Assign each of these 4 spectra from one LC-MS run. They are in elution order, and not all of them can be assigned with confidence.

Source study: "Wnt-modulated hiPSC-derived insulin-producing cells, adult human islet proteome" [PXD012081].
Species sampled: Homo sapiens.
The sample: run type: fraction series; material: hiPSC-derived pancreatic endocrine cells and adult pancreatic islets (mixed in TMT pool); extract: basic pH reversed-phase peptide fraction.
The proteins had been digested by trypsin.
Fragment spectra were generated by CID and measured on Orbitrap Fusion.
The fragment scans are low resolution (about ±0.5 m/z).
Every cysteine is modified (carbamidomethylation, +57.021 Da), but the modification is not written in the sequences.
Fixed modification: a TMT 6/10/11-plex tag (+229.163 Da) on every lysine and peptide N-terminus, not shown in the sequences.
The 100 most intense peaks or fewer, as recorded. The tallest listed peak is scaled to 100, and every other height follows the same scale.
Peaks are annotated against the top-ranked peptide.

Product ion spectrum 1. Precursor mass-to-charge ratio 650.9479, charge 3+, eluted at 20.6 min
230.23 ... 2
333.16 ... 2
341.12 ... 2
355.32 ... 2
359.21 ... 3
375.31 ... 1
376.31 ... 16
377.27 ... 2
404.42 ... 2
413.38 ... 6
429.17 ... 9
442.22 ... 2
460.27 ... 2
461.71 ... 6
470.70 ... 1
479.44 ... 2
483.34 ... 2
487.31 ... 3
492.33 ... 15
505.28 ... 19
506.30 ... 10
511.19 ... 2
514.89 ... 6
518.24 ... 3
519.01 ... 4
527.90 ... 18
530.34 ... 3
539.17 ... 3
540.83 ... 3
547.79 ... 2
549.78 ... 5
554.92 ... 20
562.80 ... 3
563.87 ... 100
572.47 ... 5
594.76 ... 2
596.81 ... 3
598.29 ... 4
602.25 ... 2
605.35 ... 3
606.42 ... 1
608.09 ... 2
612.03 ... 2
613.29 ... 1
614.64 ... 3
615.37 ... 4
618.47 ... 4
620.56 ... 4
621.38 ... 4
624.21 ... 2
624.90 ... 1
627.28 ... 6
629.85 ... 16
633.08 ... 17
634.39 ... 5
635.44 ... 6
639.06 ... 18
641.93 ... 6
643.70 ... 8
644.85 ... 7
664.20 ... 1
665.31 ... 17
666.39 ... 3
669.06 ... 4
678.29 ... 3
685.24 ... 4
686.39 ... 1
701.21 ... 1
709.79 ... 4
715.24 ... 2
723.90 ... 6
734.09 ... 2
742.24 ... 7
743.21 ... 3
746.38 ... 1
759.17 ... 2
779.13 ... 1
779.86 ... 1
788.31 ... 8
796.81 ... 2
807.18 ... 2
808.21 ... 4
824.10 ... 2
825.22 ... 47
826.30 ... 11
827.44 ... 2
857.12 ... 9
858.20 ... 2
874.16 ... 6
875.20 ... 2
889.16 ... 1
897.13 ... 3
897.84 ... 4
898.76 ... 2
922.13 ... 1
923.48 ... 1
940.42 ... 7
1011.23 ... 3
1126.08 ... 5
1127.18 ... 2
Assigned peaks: no ion series assigned
Best hit: unassigned

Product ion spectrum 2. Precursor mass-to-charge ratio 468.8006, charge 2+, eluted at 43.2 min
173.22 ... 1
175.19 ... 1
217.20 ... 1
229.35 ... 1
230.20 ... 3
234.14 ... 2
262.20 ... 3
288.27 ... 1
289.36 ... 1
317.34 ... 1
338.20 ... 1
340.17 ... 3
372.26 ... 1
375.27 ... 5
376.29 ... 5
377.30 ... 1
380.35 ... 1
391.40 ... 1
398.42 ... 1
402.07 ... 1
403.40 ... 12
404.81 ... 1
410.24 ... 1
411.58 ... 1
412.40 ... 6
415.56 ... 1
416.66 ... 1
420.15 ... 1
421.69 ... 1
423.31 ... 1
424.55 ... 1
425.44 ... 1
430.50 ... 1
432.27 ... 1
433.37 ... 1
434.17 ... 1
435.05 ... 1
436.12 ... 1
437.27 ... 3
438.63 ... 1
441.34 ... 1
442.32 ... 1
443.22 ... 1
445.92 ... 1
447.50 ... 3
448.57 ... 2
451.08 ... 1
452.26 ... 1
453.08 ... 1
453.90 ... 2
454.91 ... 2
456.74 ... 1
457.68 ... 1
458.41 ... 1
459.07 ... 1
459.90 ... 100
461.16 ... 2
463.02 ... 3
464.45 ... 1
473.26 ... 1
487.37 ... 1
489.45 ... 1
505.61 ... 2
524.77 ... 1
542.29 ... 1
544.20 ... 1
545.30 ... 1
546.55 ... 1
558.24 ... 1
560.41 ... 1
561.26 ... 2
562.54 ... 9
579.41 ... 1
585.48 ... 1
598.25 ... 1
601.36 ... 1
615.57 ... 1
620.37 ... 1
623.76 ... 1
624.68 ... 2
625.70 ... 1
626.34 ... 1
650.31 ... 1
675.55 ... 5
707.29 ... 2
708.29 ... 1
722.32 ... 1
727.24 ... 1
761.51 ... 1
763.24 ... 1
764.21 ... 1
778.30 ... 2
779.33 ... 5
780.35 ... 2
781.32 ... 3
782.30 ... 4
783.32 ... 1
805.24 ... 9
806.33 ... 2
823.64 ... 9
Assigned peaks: no ion series assigned
Best hit: no reliable match

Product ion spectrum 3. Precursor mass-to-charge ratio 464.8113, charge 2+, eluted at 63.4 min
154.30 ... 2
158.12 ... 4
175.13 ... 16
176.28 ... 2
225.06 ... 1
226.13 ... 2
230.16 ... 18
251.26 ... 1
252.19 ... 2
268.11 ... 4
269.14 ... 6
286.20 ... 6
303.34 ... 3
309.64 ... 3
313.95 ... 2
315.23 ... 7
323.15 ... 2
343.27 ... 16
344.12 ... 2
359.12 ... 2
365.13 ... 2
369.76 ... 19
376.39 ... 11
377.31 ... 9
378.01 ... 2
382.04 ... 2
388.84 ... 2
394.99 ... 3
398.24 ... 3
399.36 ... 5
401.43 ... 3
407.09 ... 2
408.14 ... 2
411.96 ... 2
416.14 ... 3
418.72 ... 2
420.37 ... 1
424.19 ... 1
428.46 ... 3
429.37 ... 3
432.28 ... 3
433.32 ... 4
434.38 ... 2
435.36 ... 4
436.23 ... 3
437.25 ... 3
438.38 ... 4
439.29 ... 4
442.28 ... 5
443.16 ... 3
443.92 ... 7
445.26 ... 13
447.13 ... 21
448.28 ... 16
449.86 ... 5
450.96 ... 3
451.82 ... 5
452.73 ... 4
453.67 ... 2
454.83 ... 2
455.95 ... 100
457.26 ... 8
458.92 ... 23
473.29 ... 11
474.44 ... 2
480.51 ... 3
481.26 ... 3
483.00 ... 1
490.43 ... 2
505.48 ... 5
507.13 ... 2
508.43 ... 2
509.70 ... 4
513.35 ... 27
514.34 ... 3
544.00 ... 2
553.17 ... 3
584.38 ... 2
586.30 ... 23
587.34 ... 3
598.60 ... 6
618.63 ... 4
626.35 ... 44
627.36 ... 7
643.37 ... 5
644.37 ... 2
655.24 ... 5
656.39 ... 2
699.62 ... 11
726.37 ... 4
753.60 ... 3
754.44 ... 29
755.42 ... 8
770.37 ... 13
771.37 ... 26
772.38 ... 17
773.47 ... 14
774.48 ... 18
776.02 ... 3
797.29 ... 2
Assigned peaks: {"175.13": "y1", "315.23": "a1", "343.27": "b1", "416.14": "y4", "438.38": "b2-H2O", "455.95": "prec-H2O^2+", "473.29": "y5", "474.44": "y5 isotope", "513.35": "b3", "514.34": "b3 isotope", "586.30": "y6", "587.34": "y6 isotope", "626.35": "b4", "627.36": "b4 isotope", "754.44": "b6", "755.42": "b6 isotope"}
Best hit: LLGIAGR
Match confidence: 40%
Close rivals: LLGLAGR - 10%

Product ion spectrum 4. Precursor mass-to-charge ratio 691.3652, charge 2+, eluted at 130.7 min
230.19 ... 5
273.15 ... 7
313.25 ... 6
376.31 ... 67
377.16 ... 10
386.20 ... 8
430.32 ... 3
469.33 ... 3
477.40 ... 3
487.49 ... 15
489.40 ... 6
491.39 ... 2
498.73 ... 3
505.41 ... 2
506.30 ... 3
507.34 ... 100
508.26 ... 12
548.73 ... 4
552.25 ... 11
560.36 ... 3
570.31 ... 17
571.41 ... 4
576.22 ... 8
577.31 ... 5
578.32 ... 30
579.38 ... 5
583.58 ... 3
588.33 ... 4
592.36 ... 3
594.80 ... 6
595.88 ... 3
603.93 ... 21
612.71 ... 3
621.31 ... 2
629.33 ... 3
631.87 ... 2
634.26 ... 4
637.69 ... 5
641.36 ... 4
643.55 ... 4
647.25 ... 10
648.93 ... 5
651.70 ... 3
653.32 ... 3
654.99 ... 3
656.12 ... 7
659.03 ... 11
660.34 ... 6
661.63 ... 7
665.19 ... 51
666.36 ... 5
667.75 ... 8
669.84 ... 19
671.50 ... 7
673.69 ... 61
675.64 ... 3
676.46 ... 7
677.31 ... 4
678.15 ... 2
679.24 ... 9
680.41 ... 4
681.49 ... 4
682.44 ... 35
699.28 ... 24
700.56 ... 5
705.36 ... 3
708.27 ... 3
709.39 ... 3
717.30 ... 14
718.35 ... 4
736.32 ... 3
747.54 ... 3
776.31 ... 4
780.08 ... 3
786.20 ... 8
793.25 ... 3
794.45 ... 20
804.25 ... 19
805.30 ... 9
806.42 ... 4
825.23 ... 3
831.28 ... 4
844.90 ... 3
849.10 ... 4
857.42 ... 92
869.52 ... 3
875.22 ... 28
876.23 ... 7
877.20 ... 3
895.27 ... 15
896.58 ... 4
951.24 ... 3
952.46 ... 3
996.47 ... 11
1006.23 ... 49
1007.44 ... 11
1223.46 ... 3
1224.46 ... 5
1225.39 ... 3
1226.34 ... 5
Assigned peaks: no ion series assigned
Best hit: not identified